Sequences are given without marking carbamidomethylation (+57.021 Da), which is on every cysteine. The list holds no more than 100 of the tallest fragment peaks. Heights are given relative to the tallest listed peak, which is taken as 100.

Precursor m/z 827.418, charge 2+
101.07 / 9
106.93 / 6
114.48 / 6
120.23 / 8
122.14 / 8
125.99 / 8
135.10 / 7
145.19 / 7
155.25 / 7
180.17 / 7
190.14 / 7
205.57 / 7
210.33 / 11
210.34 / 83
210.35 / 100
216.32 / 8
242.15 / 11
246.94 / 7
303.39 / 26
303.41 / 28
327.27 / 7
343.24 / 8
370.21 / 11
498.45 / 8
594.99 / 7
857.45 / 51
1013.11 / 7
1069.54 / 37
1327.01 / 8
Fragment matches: 857.45: y7; 1069.54: y9 +PD; 242.15: b2 +LQ; 370.21: b3 +Q; 101.07: Imm-Q
Best match: LQQSQPDPAEEQKR
Assignment confidence: 90%
Mods: none; Monoisotopic mass: 1652.8118 Da; Matched intensity: 23%

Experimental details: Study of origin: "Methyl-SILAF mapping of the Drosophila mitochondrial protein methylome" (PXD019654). The sample was taken from Drosophila melanogaster. The peptides result from digestion with trypsin. Note that fragmentation was by HCD.